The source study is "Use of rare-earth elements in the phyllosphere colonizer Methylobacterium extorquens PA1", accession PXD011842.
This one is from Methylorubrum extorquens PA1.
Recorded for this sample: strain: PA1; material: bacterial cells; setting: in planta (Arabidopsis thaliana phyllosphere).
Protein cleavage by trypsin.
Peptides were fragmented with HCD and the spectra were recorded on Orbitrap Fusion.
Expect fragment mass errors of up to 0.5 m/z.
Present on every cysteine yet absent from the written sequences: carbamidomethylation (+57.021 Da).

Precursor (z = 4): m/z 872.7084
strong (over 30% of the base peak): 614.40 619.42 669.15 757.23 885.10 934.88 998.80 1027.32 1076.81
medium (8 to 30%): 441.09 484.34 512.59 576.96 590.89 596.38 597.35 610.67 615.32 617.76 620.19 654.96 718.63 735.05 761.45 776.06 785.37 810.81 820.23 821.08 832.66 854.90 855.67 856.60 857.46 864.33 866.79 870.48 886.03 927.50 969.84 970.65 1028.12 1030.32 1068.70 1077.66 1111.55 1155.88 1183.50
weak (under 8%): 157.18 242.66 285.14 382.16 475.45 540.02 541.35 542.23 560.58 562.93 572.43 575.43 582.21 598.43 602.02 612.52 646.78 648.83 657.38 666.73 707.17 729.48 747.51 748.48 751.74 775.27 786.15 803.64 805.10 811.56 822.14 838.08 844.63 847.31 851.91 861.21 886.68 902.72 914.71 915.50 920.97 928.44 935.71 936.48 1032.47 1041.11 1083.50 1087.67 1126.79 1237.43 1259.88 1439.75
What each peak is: y5 = 614.40 | y6 +D = 729.48 | y15^2+ = 735.05 | y17^2+ +AT = 821.08 | y18^2+ +A = 856.60 | y19^2+ +G = 885.10 | y20^2+ +V = 934.88 | y23^2+ +GGA = 1027.32 | y24^2+ +V = 1076.81 | y27^2+ +GGV = 1183.50 | y29^3+ +PV = 854.90 | y37^3+ = 1111.55 | b6 = 572.43 | b9 +RAA = 870.48 | b10 +G = 927.50 | b13^2+ +PVG = 590.89 | b14^2+ +G = 619.42 | b15^2+ +V = 669.15 | b16^2+ +V = 718.63 | b19^2+ +GGA = 810.81 | y5-H2O = 596.38 | y5-NH3 = 597.35 | y22^2+ or y9 = 998.80 | b25-H2O^2+ or y35^3+ = 1030.32 | y5-NH3 isotope = 598.43 | y5 isotope = 615.32 | b10 isotope = 928.44
ID: GVEDGNRAAGPVGGVVGGAVGAATGTVGGVLGVDPDARR - very high, 99%
Modifications: none
Chemical formula: C145H243N49O51
Calculated mass: 3486.7928 Da
Bonds covered: 16 of 38
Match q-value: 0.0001
From protein: Carboxylesterase (KEC54_12470, A0A1P8QUP8)
Position in protein: 33-71
Protein's organism: Methylorubrum extorquens
Neutral mass: 3486.804 Da